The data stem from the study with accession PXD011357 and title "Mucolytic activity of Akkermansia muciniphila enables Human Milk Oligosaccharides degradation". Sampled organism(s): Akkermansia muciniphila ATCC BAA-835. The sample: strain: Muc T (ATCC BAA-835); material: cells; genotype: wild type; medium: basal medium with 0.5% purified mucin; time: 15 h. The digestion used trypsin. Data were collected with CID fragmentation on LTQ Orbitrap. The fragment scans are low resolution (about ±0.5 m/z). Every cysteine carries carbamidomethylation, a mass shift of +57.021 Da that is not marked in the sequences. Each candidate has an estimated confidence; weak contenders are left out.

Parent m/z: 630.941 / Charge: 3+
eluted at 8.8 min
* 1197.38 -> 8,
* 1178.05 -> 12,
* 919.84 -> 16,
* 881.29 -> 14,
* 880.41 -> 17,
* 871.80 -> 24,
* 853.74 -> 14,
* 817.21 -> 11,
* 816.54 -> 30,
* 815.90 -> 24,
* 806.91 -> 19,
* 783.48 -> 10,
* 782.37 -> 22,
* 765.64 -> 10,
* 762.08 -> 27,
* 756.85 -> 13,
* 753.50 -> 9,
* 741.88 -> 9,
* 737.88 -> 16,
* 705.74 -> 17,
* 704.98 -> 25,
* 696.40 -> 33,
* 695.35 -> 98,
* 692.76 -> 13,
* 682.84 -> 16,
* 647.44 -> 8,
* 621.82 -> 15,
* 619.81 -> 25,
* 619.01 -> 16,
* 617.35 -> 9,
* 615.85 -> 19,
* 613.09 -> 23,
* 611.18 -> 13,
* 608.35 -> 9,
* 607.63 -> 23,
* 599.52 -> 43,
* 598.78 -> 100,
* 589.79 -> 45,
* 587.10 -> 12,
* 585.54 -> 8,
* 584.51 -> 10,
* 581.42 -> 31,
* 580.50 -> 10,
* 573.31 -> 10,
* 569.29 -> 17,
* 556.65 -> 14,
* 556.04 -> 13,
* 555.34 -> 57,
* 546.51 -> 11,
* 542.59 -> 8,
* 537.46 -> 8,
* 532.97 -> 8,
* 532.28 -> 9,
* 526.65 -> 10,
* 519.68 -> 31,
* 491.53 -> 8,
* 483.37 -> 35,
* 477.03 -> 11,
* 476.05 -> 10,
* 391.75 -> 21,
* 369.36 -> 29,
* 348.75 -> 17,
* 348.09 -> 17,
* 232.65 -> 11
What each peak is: 369.36 [y3 +PPR], 483.37 [y4 +N], 695.35 [y6 +PD], 782.37 [y7 +S], 391.75 [y7^2+], 765.64 [y14^2+], 815.90 [y15^2+ +T], 880.41 [y16^2+ +E], 519.68 [b9^2+], 555.34 [b10^2+ +A], 598.78 [b11^2+ +S], 647.44 [b12^2+ +P], 704.98 [b13^2+ +D], 762.08 [b14^2+ +N], 546.51 [b10-H2O^2+], 589.79 [b11-H2O^2+], 581.42 [y5-NH3 or y16-H2O^3+], 696.40 [y6 isotope], 783.48 [y7 isotope]
Peptide: METTHHGEDASPDNPPR
Confidence: 99%
Alternatives: none in contention
Modified residues: none | Chemical formula: C76H115N25O30S | Monoisotopic mass: 1889.7962 Da | Share of listed intensity explained: 50% | Cleavages seen: 9 of 16 | Residues the ladder does not order: T4-D9, P15-R17